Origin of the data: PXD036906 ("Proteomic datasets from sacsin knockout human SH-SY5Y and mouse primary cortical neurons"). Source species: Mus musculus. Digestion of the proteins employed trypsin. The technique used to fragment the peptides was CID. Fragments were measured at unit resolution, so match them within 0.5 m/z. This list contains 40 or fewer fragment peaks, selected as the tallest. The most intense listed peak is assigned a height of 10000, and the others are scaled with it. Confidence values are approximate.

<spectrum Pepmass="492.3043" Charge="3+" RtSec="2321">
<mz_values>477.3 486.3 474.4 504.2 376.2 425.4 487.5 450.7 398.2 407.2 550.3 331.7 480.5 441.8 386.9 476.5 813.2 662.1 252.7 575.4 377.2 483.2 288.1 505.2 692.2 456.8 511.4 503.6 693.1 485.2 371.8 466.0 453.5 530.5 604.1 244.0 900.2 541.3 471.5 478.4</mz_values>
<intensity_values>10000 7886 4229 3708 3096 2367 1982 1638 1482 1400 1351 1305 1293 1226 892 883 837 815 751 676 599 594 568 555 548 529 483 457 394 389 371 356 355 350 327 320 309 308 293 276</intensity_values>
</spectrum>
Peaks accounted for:
252.7 → y2^2
288.1 → y3^2
331.7 → y4^2
371.8 → b5^2
376.2 → y1
377.2 → y1 isotope
398.2 → b6-H2O^2
407.2 → b6^2
441.8 → b7-H2O^2
450.7 → b7^2
477.3 → b8-H2O^2
504.2 → y2
505.2 → y2 isotope
541.3 → b3
550.3 → b9^2
575.4 → y3
662.1 → y4
813.2 → b6
ID: [TMT6plex]-VLVNSASAQK[TMT6plex]
Confidence: 0.99
Lower-ranked matches: none found
Modified residues: a TMT 6/10/11-plex tag on the N-terminus and a TMT 6/10/11-plex tag on K10; Error: -0.7 ppm; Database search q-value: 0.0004; Source protein: CLIP-associating protein 2 (Clasp2, Q8BRT1); Species: Mus musculus; Measured neutral mass: 1473.891 Da; Order taken from the database: V1-V3, N4-S5